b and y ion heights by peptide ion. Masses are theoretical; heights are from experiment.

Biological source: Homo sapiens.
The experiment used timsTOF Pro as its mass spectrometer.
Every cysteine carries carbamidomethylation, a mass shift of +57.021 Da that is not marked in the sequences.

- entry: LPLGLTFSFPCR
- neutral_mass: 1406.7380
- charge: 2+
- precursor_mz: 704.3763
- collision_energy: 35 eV
peak_mz | abundance | label
--- | --- | ---
381.250 | 999 | b4
432.202 | 718 | y3
494.334 | 947 | b5
595.381 | 666 | b6
666.303 | 489 | y5
914.419 | 759 | y7
1197.609 | 677 | y10
1294.661 | 687 | y11
END

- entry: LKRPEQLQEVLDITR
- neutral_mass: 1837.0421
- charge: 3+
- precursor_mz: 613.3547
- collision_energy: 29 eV
peak_mz | abundance | label
--- | --- | ---
389.251 | 460 | y3
497.296 | 586 | b8 2+
504.278 | 380 | y4
543.811 | 773 | y9 2+
561.817 | 999 | b9 2+
617.362 | 480 | y5
624.383 | 460 | b5
716.430 | 506 | y6
752.441 | 533 | b6
845.473 | 260 | y7
865.525 | 453 | b7
973.531 | 353 | y8
1221.695 | 326 | b10
END

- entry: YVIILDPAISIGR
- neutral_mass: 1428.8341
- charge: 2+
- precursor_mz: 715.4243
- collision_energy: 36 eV
peak_mz | abundance | label
--- | --- | ---
263.139 | 218 | b2
345.224 | 25 | y3
376.223 | 183 | b3
432.257 | 107 | y4
489.307 | 114 | b4
545.341 | 46 | y5
602.391 | 117 | b5
616.378 | 47 | y6
713.430 | 999 | y7
717.418 | 61 | b6
814.471 | 23 | b7
828.457 | 528 | y8
885.508 | 34 | b8
941.541 | 160 | y9
998.592 | 9 | b9
1054.625 | 220 | y10
1085.624 | 15 | b10
1167.710 | 166 | y11
1266.778 | 41 | y12
END

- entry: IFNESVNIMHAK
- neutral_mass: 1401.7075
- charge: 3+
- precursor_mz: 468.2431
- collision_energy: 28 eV
peak_mz | abundance | label
--- | --- | ---
261.160 | 519 | b2
355.209 | 659 | y3
486.249 | 440 | y4
504.245 | 420 | b4
599.333 | 333 | y5
645.319 | 999 | y11 2+
713.376 | 513 | y6
812.445 | 440 | y7
899.477 | 266 | y8
917.473 | 613 | b8
1028.519 | 646 | y9
END

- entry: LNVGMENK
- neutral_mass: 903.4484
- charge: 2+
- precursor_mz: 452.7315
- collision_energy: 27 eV
peak_mz | abundance | label
--- | --- | ---
228.134 | 837 | b2
327.203 | 141 | b3
390.198 | 661 | y3
521.239 | 535 | y4
578.260 | 605 | y5
644.307 | 471 | b6
677.329 | 401 | y6
791.372 | 999 | y7
END

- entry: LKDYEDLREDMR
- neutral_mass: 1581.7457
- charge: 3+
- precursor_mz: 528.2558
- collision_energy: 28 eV
peak_mz | abundance | label
--- | --- | ---
306.159 | 364 | y2
353.669 | 462 | y5 2+
357.213 | 591 | b3
410.211 | 808 | y6 2+
467.724 | 591 | y7 2+
613.777 | 906 | y9 2+
639.304 | 417 | b10 2+
649.319 | 391 | b5
671.291 | 999 | y10 2+
735.338 | 528 | y11 2+
764.346 | 182 | b6
934.441 | 200 | y7
1341.574 | 182 | y10
END

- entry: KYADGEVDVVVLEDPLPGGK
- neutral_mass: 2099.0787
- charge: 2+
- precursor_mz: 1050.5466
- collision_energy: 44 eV
peak_mz | abundance | label
--- | --- | ---
358.208 | 999 | y4
478.230 | 895 | b4
568.345 | 599 | y6
683.372 | 799 | y7
763.362 | 408 | b7
878.389 | 408 | b8
925.499 | 660 | y9
977.457 | 487 | b9
1024.567 | 747 | y10
1076.526 | 678 | b10
1123.636 | 834 | y11
1175.594 | 504 | b11
1222.704 | 321 | y12
1288.678 | 365 | b12
1337.731 | 513 | y13
END

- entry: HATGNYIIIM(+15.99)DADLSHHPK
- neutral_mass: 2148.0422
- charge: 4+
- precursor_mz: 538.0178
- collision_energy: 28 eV
peak_mz | abundance | label
--- | --- | ---
381.224 | 613 | y3
481.215 | 420 | b5
510.249 | 346 | y9 2+
518.283 | 546 | y4
583.767 | 746 | y10 2+
605.315 | 480 | y5
640.309 | 613 | y11 2+
644.279 | 932 | b6
696.851 | 999 | y12 2+
718.399 | 313 | y6
757.363 | 573 | b7
833.426 | 493 | y7
904.464 | 440 | y8
1019.490 | 366 | y9
1166.526 | 526 | y10
END

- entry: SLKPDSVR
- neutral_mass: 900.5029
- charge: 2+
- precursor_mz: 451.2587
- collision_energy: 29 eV
peak_mz | abundance | label
--- | --- | ---
274.187 | 44 | y2
361.219 | 152 | y3
476.246 | 99 | y4
573.299 | 999 | y5
628.330 | 30 | b6
701.394 | 131 | y6
814.478 | 37 | y7
END

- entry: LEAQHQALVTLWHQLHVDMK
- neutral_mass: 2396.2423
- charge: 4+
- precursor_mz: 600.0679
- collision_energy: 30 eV
peak_mz | abundance | label
--- | --- | ---
243.134 | 323 | b2
278.153 | 421 | y2
354.177 | 483 | b6 2+
393.180 | 312 | y3
492.249 | 400 | y4
504.258 | 541 | y8 2+
546.296 | 432 | b10 2+
579.289 | 142 | b5
597.298 | 341 | y9 2+
629.308 | 280 | y5
653.840 | 498 | y10 2+
704.364 | 516 | y11 2+
707.347 | 222 | b6
742.392 | 668 | y6
753.898 | 330 | y12 2+
778.384 | 999 | b7
810.440 | 360 | y13 2+
845.958 | 396 | y14 2+
870.450 | 676 | y7
891.468 | 563 | b8
909.988 | 109 | y15 2+
953.508 | 356 | b16 2+
978.517 | 283 | y16 2+
990.537 | 352 | b9
1007.509 | 400 | y8
1042.547 | 240 | y17 2+
1091.584 | 258 | b10
1193.588 | 280 | y9
1204.668 | 185 | b11
END

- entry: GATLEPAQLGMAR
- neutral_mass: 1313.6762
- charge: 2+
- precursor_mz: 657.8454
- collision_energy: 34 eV
peak_mz | abundance | label
--- | --- | ---
343.198 | 531 | b4
472.240 | 569 | b5
569.293 | 480 | b6
768.389 | 215 | b8
843.451 | 999 | y8
972.493 | 734 | y9
1085.577 | 354 | y10
END